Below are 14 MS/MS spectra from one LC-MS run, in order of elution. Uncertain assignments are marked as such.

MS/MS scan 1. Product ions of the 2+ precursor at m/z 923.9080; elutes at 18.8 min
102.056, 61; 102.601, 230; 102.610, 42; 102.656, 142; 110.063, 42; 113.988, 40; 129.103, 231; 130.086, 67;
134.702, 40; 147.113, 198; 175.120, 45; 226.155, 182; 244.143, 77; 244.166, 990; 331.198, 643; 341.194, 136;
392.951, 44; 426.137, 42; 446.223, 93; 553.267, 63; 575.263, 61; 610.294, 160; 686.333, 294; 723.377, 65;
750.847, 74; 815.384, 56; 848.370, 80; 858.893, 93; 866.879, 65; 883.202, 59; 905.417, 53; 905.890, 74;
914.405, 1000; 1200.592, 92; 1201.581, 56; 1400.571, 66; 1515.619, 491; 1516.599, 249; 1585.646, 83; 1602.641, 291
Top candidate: ESEEGNPVRGSEEDSPK picked at isotope +1 (prob. 99%)
Cleavages seen: 11 of 16
Marked peaks: 914.405 p-H2O++; 244.166 y2; 331.198 y3; 1515.619 b14; 686.333 y13++; 1602.641 b15; 129.103 y1-H2O; 147.113 y1; 226.155 y2-H2O; 858.893 y16++; 446.223 y4; 1200.592 y11; 1585.646 b15-NH3; 848.370 y8; 750.847 y14++; 130.086 y1-NH3; 1400.571 b13; 102.056 a1; 575.263 y5; 815.384 y15++

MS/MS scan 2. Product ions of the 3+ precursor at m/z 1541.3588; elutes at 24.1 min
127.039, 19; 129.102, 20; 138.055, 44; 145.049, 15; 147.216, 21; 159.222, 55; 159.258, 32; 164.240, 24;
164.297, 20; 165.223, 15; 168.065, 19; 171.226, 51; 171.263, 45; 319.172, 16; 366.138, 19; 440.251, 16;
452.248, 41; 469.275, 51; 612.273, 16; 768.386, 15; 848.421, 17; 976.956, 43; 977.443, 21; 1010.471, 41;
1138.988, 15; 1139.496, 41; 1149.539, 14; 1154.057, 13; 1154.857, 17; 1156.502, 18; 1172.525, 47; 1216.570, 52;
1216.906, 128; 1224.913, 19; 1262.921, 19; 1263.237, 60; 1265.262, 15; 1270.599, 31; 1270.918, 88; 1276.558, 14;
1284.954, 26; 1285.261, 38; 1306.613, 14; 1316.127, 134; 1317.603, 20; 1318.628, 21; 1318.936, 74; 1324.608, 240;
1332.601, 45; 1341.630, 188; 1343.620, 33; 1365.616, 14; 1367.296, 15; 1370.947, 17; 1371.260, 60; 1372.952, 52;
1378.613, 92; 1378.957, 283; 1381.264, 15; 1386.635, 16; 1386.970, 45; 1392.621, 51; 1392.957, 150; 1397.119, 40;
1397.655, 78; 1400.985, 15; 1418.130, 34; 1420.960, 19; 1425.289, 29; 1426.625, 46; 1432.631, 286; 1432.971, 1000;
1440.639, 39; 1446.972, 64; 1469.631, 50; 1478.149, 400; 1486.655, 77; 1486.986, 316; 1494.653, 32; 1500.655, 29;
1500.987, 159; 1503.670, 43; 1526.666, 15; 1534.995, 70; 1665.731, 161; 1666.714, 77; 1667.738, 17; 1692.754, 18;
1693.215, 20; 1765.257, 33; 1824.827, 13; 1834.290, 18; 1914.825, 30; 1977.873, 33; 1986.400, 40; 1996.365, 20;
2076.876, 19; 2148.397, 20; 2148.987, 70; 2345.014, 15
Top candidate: SSSFC[Carbamidomethyl]SMERDEEDSIIVSEGIIEEYLAFDHIDIEEGFHGK picked at isotope +2 (prob. 60%)
Marked peaks: 1324.608 y23++; 1316.127 y23-NH3++; 1378.613 y12-H2O; 2148.987 y18; 1534.995 p-NH3+++; 1216.570 y21++; 1503.670 b26++; 1010.471 y17++; 1494.653 b26-H2O++; 129.102 y1-H2O; 1526.666 y13-NH3; 1365.616 b24++

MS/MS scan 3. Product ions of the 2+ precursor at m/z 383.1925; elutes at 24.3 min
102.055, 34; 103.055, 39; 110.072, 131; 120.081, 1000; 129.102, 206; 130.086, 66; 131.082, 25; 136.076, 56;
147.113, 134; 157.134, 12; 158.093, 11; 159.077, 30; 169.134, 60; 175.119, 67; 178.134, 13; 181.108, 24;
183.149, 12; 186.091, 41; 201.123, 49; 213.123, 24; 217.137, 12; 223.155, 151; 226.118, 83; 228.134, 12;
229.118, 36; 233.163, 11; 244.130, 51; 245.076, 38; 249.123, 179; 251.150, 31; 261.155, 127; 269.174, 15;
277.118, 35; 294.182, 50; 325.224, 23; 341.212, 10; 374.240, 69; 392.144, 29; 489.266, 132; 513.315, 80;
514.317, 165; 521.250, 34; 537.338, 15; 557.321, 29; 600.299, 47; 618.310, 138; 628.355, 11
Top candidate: no confident match

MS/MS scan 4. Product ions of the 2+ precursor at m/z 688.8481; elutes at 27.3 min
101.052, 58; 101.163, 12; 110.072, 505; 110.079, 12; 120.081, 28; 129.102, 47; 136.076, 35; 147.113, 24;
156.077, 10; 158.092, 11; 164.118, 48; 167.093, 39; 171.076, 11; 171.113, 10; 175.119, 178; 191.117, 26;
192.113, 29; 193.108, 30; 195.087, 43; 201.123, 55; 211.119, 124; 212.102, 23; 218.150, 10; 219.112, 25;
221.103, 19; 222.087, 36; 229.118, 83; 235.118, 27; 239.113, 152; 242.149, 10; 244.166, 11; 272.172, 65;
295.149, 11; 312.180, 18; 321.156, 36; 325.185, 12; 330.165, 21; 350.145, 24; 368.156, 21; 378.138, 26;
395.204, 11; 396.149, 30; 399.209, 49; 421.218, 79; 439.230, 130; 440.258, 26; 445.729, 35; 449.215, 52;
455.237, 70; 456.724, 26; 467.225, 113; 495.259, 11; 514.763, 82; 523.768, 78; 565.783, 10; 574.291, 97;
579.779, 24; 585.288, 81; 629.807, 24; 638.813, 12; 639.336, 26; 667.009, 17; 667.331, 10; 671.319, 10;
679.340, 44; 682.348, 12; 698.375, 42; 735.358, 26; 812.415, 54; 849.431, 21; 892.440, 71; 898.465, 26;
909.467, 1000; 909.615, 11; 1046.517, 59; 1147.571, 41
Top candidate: VETHPNIWSHR picked at isotope +1 (prob. 99%)
Cleavages seen: 10 of 10
Marked peaks: 909.467 y7; 110.072 imm(H); 175.119 y1; 239.113 internal TH; 439.230 a4; 211.119 internal TH-CO; 467.225 b4; 574.291 y9++; 229.118 b2; 514.763 y8-H2O++; 585.288 y4; 523.768 y8++; 892.440 y7-NH3; 455.237 y7++; 201.123 a2; 812.415 y6; 449.215 b4-H2O; 399.209 y3; 679.340 p-H2O++; 698.375 y5; 1147.571 y9; 235.118 internal HP; 735.358 internal PNIWSH; 629.807 y10-H2O++; 350.145 internal ETH-H2O; 212.102 internal PN; 330.165 b3; 368.156 internal ETH; 221.103 internal TH-H2O; 312.180 y2; 325.185 internal PNI; 638.813 y10++; 158.092 y1-NH3; 295.149 y2-NH3; 565.783 y9-NH3++

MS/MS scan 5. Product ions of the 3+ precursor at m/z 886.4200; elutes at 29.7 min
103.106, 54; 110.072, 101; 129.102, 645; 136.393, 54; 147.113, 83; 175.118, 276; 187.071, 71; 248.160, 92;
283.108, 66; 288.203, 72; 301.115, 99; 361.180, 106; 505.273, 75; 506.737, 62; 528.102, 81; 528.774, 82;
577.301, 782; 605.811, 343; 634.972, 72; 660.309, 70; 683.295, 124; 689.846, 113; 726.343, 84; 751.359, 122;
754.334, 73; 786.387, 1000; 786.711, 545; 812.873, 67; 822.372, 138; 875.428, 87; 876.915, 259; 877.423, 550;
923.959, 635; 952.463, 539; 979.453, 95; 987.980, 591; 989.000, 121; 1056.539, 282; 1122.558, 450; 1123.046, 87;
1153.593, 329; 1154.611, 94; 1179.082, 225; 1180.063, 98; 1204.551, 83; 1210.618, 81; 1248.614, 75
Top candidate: GEGGP[Oxidation]P[Oxidation]GVAGPP[Oxidation]GGSGPAGPP[Oxidation]GP[Oxidation]QGVKGER (prob. 35%)
Marked peaks: 577.301 y11++; 923.959 y20++; 987.980 y22++; 952.463 y21++; 1122.558 y25++; 605.811 y12++; 1153.593 y11; 1056.539 y10; 175.118 y1; 1179.082 y26++; 683.295 b8; 361.180 y3; 301.115 b4; 875.428 y19++; 726.343 a9; 528.774 y10++; 1210.618 y12; 754.334 b9; 187.071 b2

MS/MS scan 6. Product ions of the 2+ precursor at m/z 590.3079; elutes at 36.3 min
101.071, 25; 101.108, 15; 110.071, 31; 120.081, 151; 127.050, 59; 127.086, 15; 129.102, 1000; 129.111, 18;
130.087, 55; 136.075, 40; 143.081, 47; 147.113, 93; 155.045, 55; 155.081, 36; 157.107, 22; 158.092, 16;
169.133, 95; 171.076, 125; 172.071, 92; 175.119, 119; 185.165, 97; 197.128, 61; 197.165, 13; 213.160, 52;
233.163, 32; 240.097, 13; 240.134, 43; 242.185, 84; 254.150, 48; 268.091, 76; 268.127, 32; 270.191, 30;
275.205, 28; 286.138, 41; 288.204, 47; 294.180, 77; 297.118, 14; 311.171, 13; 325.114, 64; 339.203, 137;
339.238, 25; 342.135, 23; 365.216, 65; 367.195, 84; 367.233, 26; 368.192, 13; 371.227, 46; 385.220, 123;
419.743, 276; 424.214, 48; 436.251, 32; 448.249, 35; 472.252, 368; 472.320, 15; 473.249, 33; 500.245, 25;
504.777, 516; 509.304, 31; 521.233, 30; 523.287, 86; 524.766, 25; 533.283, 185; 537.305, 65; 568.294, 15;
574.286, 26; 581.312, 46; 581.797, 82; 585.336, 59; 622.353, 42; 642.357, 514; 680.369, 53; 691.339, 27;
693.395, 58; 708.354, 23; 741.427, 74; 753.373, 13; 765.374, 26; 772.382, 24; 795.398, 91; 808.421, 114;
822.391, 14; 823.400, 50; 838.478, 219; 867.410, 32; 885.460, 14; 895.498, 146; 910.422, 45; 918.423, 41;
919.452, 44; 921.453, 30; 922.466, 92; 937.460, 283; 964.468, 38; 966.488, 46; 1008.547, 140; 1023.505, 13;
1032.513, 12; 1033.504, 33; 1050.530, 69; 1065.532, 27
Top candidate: GNP[Oxidation]GPVGIPSP[Oxidation]R (prob. 35%) or GNP[Oxidation]GPVGIP[Oxidation]SPR (prob. 35%) or GNP[Oxidation]GPVGISP[Oxidation]PR (prob. 5%)
Marked peaks for the first candidate: 504.777 y10++; 642.357 y6; 472.252 y4; 419.743 y8++; 838.478 y8; 895.498 y9; 1008.547 y10; 175.119 y1; 172.071 b2; 367.195 internal P[Oxidation]GPV; 581.797 p-NH3++; 268.091 b3-NH3; 741.427 y7; 537.305 internal P[Oxidation]GPVGI; 325.114 b4-NH3; 585.336 y5; 155.045 b2-NH3; 254.150 internal GPV; 448.249 y9++; 268.127 internal P[Oxidation]GP; 521.233 b6-NH3; 691.339 b8-NH3; 367.233 internal PVGI; 157.107 y1-H2O; 158.092 y1-NH3; 311.171 internal GPVG

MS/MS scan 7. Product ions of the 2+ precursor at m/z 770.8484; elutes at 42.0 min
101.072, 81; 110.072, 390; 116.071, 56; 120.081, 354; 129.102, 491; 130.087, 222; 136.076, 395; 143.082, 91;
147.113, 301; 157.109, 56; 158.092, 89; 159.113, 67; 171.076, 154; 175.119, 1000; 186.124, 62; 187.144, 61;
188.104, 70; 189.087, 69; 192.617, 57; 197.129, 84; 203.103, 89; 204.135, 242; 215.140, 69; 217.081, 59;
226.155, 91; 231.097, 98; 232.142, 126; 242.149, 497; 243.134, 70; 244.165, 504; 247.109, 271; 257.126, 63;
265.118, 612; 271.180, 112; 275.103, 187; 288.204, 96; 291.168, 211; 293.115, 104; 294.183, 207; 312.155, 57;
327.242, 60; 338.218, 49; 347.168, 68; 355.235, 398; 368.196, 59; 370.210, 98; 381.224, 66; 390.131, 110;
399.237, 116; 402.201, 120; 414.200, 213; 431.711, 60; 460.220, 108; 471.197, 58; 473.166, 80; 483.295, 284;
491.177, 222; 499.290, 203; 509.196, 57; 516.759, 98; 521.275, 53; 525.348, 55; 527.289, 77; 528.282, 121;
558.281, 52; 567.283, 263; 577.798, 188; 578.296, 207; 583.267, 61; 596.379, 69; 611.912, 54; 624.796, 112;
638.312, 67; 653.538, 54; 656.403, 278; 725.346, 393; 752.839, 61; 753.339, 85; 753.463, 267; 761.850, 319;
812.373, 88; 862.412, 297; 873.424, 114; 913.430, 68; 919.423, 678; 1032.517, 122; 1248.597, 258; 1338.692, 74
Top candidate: EYDTLGHSAFT[Formyl]SGK (prob. 75%) or EYDTLGHS[Formyl]AFTSGK (prob. 10%)
The peaks do not settle the modification site.
Marked peaks for the first candidate: 919.423 y9; 265.118 a2; 129.102 y1-H2O; 136.076 imm(Y); 725.346 y7; 110.072 imm(H); 120.081 imm(F); 761.850 p-H2O++; 147.113 y1; 862.412 y8; 567.283 y5; 1248.597 y12; 204.135 y2; 491.177 b4-H2O; 130.087 y1-NH3; 291.168 y3; 275.103 b2-H2O; 1032.517 y10; 402.201 y4-H2O; 624.796 y12++; 390.131 b3-H2O; 460.220 y9++; 293.115 b2; 516.759 y10++; 197.129 internal TL-H2O; 189.087 internal DT-CO; 215.140 internal TL; 638.312 y6; 186.124 y2-H2O; 187.144 internal TL-CO; 431.711 y8++; 217.081 internal DT; 509.196 b4; 558.281 y11-H2O++

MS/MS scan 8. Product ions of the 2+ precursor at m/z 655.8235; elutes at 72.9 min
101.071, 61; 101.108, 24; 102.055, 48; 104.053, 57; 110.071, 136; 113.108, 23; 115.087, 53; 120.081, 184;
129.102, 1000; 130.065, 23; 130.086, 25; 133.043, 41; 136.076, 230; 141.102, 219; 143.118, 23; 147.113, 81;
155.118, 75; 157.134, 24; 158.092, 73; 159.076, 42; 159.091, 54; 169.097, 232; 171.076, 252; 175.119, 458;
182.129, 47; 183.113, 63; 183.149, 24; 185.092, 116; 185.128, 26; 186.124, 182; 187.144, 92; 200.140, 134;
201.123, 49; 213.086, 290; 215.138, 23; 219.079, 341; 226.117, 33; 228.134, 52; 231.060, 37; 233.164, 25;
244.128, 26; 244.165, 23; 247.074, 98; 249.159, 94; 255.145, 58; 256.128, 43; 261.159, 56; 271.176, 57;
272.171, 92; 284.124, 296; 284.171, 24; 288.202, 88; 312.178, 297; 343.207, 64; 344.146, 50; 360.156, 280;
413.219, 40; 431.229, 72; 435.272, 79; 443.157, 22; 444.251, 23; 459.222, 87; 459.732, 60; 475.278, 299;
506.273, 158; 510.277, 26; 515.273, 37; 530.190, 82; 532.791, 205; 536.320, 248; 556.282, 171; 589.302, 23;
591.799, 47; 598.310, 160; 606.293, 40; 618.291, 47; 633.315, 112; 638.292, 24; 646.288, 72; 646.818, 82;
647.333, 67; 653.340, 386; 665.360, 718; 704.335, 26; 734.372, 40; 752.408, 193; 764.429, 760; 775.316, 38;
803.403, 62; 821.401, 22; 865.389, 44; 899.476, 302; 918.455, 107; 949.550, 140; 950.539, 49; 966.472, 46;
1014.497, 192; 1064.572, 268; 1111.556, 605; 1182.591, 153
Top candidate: DMDK[Carbamidomethyl]VETFLR (prob. 90%)
Cleavages seen: 9 of 9
Marked peaks: 764.429 y6; 665.360 y5; 175.119 y1; 219.079 a2; 475.278 y7++; 1064.572 y8; 536.320 y4; 532.791 y8++; 120.081 imm(F); 598.310 y9++; 949.550 y7; 247.074 b2; 288.202 y2; 530.190 b4-NH3; 646.818 p-H2O++; 435.272 y3; 158.092 y1-NH3; 646.288 b5; 271.176 y2-NH3; 104.053 imm(M); 102.055 imm(E); 618.291 a5; 589.302 y9-H2O++

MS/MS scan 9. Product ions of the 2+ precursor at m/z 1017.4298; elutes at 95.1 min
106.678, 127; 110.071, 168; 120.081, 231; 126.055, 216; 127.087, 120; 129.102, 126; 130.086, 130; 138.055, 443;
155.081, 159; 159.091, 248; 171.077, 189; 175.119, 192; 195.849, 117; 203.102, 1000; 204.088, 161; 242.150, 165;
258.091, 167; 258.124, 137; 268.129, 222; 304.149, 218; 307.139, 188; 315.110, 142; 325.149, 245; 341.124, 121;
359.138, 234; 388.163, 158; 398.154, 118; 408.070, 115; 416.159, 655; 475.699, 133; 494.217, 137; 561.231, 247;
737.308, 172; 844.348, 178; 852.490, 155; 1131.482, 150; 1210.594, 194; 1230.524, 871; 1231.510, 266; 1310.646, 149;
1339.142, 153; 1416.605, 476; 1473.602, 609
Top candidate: KGGPGSEC[Carbamidomethyl]AEWAWGPC[Carbamidomethyl]TPS (prob. 90%)
Cleavages seen: 6 of 18
Marked peaks: 203.102 y2; 1230.524 b12; 416.159 internal GPC[Carbamidomethyl]T; 1473.602 b14; 1416.605 b13; 159.091 imm(W); 561.231 y5; 359.138 internal PC[Carbamidomethyl]T; 304.149 y3; 844.348 b9; 737.308 b14++; 315.110 internal GPC[Carbamidomethyl]; 341.124 internal PC[Carbamidomethyl]T-H2O

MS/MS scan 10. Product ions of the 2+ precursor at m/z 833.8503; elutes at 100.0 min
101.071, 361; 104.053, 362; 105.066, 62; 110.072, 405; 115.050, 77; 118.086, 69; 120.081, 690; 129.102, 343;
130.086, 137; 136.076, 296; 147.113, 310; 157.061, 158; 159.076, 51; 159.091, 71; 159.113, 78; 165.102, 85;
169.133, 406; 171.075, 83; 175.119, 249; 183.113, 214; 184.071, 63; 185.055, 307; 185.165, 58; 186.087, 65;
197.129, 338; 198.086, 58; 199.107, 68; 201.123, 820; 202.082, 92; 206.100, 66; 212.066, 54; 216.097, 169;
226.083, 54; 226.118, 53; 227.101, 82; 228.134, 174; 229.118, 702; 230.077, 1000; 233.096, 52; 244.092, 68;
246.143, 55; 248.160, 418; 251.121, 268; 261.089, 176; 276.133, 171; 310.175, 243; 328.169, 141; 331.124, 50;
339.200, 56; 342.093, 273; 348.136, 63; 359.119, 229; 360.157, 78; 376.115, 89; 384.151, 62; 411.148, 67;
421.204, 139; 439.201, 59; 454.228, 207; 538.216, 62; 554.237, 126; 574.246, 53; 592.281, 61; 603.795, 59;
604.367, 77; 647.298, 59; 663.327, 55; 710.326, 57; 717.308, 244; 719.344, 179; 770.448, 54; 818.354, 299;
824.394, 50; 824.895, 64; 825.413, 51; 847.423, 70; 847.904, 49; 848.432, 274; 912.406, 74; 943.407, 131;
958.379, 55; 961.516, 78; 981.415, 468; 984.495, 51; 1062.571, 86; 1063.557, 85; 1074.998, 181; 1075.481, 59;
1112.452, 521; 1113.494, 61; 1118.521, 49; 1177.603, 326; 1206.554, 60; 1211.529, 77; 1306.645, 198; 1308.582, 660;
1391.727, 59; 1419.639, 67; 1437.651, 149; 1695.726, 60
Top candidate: NN[Deamidated]EPVMYTYDEYK (prob. 80%) or N[Deamidated]NEPVMYTYDEYK (prob. 15%)
The peaks do not settle the modification site.
Marked peaks for the first candidate: 230.077 b2; 1308.582 y10; 1112.452 y8; 981.415 y7; 104.053 imm(M); 129.102 y1-H2O; 147.113 y1; 818.354 y6; 136.076 imm(Y); 342.093 b3-NH3; 717.308 y5; 310.175 y2; 359.119 b3; 328.169 internal PVM; 421.204 y3-H2O; 130.086 y1-NH3; 202.082 a2; 1211.529 y9; 538.216 b5-NH3; 592.281 internal PVMYT; 212.066 b2-H2O; 331.124 a3

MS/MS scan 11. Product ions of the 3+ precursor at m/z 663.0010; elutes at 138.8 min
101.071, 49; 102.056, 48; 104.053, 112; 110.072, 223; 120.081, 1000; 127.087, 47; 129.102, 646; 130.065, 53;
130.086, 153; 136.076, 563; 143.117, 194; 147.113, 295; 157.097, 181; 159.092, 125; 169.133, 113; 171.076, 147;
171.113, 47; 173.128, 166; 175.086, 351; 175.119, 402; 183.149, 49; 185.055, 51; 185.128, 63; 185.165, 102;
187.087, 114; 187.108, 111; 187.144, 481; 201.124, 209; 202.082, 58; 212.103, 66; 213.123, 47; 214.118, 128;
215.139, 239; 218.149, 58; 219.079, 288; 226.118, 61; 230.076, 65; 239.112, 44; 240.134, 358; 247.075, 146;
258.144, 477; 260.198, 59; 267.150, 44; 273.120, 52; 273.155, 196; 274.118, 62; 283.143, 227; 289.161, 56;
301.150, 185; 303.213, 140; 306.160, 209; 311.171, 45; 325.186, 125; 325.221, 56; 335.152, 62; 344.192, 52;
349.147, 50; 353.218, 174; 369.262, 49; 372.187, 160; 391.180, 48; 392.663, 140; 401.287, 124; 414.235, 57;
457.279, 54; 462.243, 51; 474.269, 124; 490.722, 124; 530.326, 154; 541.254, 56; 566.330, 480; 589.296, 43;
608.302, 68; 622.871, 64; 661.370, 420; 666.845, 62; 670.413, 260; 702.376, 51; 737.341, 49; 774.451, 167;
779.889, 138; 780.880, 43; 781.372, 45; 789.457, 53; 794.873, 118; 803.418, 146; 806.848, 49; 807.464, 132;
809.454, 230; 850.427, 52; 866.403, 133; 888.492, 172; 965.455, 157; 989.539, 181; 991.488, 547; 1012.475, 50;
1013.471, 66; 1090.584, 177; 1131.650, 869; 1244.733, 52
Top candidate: N[Deamidated]NKDSHSLTTNIMEILR (prob. 55%) or NN[Deamidated]KDSHSLTTNIMEILR (prob. 40%)
The peaks do not settle the modification site.
Marked peaks for the first candidate: 661.370 y5; 175.119 y1; 110.072 imm(H); 989.539 y8; 1090.584 y9; 888.492 y7; 774.451 y6; 530.326 y4; 171.076 b3-NH3++; 392.663 b7++; 401.287 y3; 490.722 b9-H2O++; 104.053 imm(M); 230.076 b2; 202.082 a2; 541.254 b10-H2O++; 349.147 b6++; 102.056 imm(E)

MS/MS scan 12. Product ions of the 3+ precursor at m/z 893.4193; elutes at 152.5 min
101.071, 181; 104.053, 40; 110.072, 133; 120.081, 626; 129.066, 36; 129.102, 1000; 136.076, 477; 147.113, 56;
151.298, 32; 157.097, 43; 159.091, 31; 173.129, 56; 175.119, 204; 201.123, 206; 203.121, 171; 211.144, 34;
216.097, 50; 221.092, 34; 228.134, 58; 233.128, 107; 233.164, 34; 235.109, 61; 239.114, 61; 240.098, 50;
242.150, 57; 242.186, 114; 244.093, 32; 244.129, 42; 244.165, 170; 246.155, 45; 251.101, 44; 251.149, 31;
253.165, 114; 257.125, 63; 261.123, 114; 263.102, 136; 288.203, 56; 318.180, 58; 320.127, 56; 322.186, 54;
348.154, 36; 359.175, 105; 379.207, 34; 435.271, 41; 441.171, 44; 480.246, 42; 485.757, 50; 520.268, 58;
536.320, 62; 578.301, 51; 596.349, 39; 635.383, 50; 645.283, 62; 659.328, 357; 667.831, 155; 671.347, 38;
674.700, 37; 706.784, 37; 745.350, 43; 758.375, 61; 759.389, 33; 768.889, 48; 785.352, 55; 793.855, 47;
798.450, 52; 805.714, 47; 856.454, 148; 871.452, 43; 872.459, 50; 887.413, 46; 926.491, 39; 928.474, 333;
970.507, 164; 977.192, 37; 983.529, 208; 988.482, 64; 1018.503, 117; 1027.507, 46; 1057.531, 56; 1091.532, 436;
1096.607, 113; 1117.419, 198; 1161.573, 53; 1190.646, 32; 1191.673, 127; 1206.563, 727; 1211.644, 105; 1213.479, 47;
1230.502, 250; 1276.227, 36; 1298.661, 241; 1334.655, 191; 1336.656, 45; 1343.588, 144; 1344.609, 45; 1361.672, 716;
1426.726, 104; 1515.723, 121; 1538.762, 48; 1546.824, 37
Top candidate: FDTNSHNDDALLKN[Deamidated]YGLLYC[Carbamidomethyl]FR picked at isotope +1 (prob. 90%)
Cleavages seen: 13 of 21
Marked peaks: 1206.563 y9; 120.081 imm(F); 136.076 imm(Y); 1091.532 y8; 928.474 y7; 1230.502 b11; 175.119 y1; 1117.419 b10; 1334.655 y10; 667.831 y10++; 1343.588 b12; 263.102 b2; 110.072 imm(H); 242.186 internal LK; 988.482 y16++; 645.283 y4; 235.109 a2; 758.375 y5; 785.352 b14-NH3++; 322.186 y2; 872.459 y6 isotope; 216.097 internal TN; 793.855 b14++; 805.714 y20+++; 1213.479 b11-NH3; 887.413 p-NH3+++; 871.452 y6; 244.129 internal KN[Deamidated]; 221.092 internal YG

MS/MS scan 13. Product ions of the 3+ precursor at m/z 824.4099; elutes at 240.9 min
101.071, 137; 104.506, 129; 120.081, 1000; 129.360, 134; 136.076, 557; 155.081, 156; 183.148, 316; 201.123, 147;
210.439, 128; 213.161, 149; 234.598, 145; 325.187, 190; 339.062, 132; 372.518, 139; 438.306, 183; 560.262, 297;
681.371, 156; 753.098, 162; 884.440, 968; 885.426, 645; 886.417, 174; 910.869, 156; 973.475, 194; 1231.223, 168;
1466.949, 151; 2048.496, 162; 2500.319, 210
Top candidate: unknown

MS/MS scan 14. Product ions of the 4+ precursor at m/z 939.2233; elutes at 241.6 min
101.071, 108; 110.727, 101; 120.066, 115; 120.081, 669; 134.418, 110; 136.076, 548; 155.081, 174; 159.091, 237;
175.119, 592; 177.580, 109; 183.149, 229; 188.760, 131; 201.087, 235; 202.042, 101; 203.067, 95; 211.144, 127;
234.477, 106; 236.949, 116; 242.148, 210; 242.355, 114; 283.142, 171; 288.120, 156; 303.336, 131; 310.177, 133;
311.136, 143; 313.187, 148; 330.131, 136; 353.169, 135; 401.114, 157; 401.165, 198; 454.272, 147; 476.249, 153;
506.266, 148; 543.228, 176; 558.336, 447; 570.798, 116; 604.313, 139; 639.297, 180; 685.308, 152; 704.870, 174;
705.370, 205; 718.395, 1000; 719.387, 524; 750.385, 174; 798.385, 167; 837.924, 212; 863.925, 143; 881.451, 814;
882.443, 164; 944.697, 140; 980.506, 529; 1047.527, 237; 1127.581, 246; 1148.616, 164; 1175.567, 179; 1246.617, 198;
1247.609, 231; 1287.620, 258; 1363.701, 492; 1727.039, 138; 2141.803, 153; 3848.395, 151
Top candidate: LQAYPDIWSEPSDPLELVGAAGPVAQEC[Carbamidomethyl]TVGNIVR picked at isotope +2 (prob. 90%)
Cleavages seen: 8 of 34
Marked peaks: 175.119 y1; 136.076 imm(Y); 558.336 y5; 1047.527 y9; 159.091 imm(W); 242.148 b2; 1246.617 y11; 401.165 internal SEPS; 639.297 internal PSDPLE; 750.385 y14++; 476.249 b4; 313.187 b3; 101.071 imm(Q)

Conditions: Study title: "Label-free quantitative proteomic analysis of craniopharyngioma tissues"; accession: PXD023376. Sample from Homo sapiens. The sample: material: tumor tissue; clinical group: adamantinomatous craniopharyngioma. Digest: trypsin. Spectra were acquired by HCD fragmentation; the instrument was Q Exactive Plus.